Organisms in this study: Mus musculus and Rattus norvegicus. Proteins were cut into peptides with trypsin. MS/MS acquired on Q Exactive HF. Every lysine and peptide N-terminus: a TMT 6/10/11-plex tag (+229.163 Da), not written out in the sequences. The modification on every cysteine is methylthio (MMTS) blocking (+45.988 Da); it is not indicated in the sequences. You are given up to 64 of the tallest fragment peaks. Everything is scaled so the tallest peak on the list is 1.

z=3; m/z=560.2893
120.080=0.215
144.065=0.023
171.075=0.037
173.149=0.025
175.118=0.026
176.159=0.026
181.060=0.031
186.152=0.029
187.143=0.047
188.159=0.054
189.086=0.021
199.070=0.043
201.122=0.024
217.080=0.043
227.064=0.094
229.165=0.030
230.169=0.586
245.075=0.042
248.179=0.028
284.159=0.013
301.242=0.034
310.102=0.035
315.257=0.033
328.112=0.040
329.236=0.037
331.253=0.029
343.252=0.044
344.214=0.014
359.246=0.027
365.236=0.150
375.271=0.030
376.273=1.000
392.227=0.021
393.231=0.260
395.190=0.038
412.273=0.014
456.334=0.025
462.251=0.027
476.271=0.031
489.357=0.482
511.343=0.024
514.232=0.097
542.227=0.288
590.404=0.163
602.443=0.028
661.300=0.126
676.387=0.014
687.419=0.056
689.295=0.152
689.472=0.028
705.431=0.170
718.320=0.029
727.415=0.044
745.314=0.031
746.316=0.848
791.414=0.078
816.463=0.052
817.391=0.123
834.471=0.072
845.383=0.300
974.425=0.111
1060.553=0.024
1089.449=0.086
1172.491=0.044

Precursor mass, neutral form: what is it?
In daltons, 1677.846, from (m/z − 1.00728) × 3.

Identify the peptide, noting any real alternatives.
YCFGVEDTLK
Est. probability: 0.99

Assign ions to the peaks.
immonium F (120.080), internal DT-CO (189.086), internal DT-H2O (199.070), internal DT (217.080), internal ED-H2O (227.064), tag ion (230.169), internal ED (245.075), y4-H2O++ (344.214), y1-NH3 (359.246), a1 (365.236), y1 (376.273), b1 (393.231), y2 (489.357), a2 (514.232), b2 (542.227), y3 (590.404), a3 (661.300), y4-H2O (687.419), b3 (689.295), y4 (705.431), a4 (718.320), b4 (746.316), y5-H2O (816.463), a5 (817.391), y5 (834.471), b5 (845.383), b6 (974.425), b7 (1089.449), b8-H2O (1172.491)

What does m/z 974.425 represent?
The peak at m/z 974.425 is the ion b6, which here means the first 6 residues (YCFGVE), charge 1+.

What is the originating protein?
Eukaryotic peptide chain release factor subunit 1 (Etf1, Q8BWY3, Mus musculus), residues 301 to 310; it is shared, with other genes numbering 1.